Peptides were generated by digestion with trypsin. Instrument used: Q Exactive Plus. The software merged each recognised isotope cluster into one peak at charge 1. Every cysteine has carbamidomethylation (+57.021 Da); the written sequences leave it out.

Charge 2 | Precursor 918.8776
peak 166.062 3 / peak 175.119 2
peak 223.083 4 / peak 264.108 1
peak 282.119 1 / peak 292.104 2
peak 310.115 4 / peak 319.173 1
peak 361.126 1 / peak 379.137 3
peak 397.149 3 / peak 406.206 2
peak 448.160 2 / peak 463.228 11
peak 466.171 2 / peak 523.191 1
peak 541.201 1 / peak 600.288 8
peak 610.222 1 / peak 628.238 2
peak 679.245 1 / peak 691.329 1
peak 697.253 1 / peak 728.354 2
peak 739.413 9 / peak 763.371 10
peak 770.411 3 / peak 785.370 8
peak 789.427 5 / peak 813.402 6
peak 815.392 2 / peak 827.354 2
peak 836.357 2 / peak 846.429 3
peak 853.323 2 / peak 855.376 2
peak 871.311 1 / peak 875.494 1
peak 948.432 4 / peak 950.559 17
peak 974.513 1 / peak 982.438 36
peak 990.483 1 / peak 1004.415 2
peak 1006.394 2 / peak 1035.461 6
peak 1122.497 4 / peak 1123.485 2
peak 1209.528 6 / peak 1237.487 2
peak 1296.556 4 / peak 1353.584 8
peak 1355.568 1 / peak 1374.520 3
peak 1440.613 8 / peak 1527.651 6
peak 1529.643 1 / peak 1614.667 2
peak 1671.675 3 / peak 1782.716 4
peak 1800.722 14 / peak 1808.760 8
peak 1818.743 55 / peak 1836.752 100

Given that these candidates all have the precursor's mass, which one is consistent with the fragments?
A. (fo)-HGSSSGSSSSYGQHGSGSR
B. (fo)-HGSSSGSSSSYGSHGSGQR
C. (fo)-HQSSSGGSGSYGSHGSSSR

A fits best. Counting the matched b and y ions gives 25 for A, 20 for B and 4 for C.

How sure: very likely, 90%
What each peak is: {"b1": 166.062, "y1": 175.119, "b2": 223.083, "a3": 282.119, "b3-H2O": 292.104, "b3": 310.115, "y3": 319.173, "b4-H2O": 379.137, "b4": 397.149, "y4": 406.206, "y5": 463.228, "b5-H2O": 466.171, "b6-H2O": 523.191, "b6": 541.201, "y6": 600.288, "b7-H2O": 610.222, "b7": 628.238, "b8-H2O": 697.253, "y7": 728.354, "y8": 785.370, "y18-H2O^2": 827.354, "y18^2": 836.357, "b10-H2O": 871.311, "y9": 948.432, "y10": 1035.461, "y11": 1122.497, "y11+i": 1123.485, "y12": 1209.528, "b13": 1237.487, "y13": 1296.556, "y14": 1353.584, "b14": 1374.520, "y15": 1440.613, "y16": 1527.651, "y17": 1614.667, "parent": 1836.752}